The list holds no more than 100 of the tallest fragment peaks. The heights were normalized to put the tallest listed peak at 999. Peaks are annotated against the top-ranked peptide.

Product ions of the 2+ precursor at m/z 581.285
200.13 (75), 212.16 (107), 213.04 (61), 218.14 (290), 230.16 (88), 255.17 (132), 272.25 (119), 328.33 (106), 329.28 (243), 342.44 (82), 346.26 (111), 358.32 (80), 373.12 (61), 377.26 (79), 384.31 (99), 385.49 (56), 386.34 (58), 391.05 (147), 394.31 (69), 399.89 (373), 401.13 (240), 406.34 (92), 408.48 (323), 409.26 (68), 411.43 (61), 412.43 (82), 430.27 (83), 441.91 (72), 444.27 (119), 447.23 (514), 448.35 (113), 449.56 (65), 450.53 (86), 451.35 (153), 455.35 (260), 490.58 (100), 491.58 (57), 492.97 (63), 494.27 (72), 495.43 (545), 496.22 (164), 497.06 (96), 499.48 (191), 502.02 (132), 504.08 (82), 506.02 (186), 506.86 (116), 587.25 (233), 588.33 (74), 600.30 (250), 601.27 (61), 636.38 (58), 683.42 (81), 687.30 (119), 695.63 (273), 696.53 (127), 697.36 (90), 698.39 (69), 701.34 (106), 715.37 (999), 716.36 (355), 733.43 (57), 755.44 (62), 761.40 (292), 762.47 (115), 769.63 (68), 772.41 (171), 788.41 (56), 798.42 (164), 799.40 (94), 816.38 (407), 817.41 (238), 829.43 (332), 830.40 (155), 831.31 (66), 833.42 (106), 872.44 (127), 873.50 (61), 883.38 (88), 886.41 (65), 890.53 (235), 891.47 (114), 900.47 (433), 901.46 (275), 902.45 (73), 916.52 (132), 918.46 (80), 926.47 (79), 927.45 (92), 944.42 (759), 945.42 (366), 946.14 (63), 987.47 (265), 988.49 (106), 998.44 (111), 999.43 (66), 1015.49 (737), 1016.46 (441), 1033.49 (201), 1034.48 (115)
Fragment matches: 218.14 = y2 +AK; 346.26 = y3 +Q; 447.23 = y4 +T; 761.40 = y6 +WQ; 890.53 = y7 +E; 272.25 = b2 +DR; 401.13 = b3 +E; 587.25 = b4 +W; 715.37 = b5 +Q; 816.38 = b6 +T; 944.42 = b7 +Q; 1015.49 = b8 +A; 200.13 = y2-H2O; 430.27 = y4-NH3; 872.44 = y7-H2O; 255.17 = b2-NH3; 798.42 = b6-H2O; 926.47 = b7-H2O; 927.45 = b7-NH3; 998.44 = b8-NH3; 373.12 = a3; 788.41 = a6; 448.35 = y4 iso1; 588.33 = b4 iso1; 716.36 = b5 iso1; 762.47 = y6 iso1; 799.40 = b6-H2O iso1; 817.41 = b6 iso1; 891.47 = y7 iso1; 945.42 = b7 iso1; 999.43 = b8-NH3 iso1; 1016.46 = b8 iso1
First choice: DREWQTQAK (99%)
Mods: none
Calculated monoisotopic mass: 1160.5574 Da
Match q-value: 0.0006
From protein: Uncharacterized protein (B9G79_06360, A0A1Z3N6Z0)
Measured neutral mass: 1160.555 Da

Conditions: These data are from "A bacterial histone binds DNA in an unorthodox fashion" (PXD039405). Conditions of this sample: organism: Bdellovibrio bacteriovorus; material: cells; extract: sucrose gradient top fraction (soluble cytosolic proteins); method: LTQ Orbitrap Velos, CID, 120 min stepped gradient. The enzyme used for digestion was trypsin. Acquired with CID fragmentation. Fragment tolerance: 0.5 m/z.